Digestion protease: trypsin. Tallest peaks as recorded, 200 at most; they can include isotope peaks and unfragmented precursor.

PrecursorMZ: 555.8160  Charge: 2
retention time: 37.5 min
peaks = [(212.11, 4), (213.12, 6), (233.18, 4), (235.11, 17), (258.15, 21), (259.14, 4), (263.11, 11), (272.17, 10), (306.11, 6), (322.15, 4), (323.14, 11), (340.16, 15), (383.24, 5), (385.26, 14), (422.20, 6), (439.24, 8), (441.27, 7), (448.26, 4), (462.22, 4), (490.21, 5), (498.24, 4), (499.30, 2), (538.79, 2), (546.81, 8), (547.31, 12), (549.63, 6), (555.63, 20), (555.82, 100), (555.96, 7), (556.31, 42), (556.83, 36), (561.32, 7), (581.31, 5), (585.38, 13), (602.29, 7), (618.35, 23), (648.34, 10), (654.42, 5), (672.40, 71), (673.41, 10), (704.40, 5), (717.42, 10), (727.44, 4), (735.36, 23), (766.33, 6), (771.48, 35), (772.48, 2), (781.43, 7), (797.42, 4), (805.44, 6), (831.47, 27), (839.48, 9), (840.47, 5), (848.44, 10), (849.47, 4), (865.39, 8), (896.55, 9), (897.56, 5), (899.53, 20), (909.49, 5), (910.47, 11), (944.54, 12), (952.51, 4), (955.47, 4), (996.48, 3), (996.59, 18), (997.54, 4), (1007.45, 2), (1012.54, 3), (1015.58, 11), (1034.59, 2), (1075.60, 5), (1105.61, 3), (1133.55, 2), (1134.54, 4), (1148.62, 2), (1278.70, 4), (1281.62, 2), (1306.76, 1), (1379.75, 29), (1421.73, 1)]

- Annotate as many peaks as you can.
  y2 (272.17), y3 (385.26), y5 (585.38), y6 (672.40), y7 (771.48), y8 (899.53), y9 (996.59), b2 (212.11), b3 (340.16), b4 (439.24), b8 (839.48), y8-H2O²⁺ (441.27), b3-H2O (322.15), b3-NH3 (323.14), b4-NH3 (422.20), p-H2O²⁺ (546.81), p-NH3²⁺ (547.31), p²⁺ (555.82), y6 iso1 (673.41), y7 iso1 (772.48)

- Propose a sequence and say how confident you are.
  - NPQVSSLLPR 99%

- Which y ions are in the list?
  y2, y3, y5, y6, y7, y8 and y9.

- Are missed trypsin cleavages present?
  The peptide contains none.

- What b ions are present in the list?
  b2, b3, b4 and b8.

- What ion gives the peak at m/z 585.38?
  m/z 585.38 represents y5, namely the last 5 residues (SLLPR), charge 1+.